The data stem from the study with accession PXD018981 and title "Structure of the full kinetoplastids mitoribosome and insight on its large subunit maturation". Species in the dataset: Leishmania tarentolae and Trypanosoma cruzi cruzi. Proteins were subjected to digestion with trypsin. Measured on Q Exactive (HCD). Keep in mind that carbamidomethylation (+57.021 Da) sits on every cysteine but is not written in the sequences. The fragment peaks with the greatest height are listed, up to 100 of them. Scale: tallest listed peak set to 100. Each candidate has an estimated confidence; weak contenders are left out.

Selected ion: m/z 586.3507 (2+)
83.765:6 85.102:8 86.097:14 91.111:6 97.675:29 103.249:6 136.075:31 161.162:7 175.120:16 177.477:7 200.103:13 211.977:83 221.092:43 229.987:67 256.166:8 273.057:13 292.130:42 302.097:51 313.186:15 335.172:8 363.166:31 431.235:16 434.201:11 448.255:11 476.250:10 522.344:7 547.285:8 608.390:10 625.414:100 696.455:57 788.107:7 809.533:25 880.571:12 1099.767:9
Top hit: YGAALAPPKKR - 99%
Modifications: none; Formula: C54H90N16O13; Calculated monoisotopic mass: 1170.6873 Da; Precursor error: -0.4 ppm; Share of listed intensity explained: 58%; Protein: Uncharacterized protein (LtaPh_2101100, A0A640KF63); Residues: 134-144; Species: Leishmania tarentolae; Neutral mass: 1170.687 Da; Order not shown by the fragments: Y1-G2, P7-K10
Peak annotations: 86.097 = immonium L/I; 136.075 = immonium Y; 175.120 = y1; 200.103 = internal GAA; 221.092 = b2; 256.166 = internal AAL; 292.130 = b3; 313.186 = internal GAAL; 335.172 = a4; 363.166 = b4; 448.255 = a5; 476.250 = b5; 547.285 = b6; 608.390 = y5-17; 625.414 = y5; 696.455 = y6; 809.533 = y7; 880.571 = y8